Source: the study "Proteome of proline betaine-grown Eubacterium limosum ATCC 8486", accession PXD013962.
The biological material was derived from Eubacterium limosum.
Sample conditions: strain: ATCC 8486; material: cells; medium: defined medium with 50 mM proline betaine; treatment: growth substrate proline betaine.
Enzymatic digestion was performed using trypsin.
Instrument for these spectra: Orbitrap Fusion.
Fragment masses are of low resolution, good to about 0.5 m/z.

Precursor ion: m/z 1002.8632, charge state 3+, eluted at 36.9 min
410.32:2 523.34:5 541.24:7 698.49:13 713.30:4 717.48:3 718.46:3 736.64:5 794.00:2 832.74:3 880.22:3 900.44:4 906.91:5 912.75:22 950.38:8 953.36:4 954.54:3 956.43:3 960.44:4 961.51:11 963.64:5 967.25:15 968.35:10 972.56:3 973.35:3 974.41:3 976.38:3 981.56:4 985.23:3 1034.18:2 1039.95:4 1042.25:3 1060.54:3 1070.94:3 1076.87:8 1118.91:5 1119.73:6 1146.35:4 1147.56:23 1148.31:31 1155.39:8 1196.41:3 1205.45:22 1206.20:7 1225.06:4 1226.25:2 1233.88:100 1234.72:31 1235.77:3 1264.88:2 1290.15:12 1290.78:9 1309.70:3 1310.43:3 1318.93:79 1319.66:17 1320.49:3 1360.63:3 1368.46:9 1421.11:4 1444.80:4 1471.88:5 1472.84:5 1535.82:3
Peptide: TGLVGIGDGPEVLVLDPERFEDAPGIVNK
Confidence: 0.90
Formula: C134H216N34O44; Monoisotopic mass: 3005.5710 Da; Mass error: -1.1 ppm; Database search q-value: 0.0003; Precursor neutral mass: 3005.568 Da
Assigned peaks:
698.49 y7
1471.88 y13
794.00 y14^2+
1147.56 y21^2+
1205.45 y22^2+
1233.88 y23^2+
1290.15 y24^2+
1318.93 y25^2+
1368.46 y26^2+
912.75 y26^3+
541.24 b6
713.30 b8
1535.82 b16
1155.39 b22^2+
410.32 b5-H2O
523.34 b6-H2O
950.38 y27^3+ or b19-H2O^2+
1472.84 y13 M+1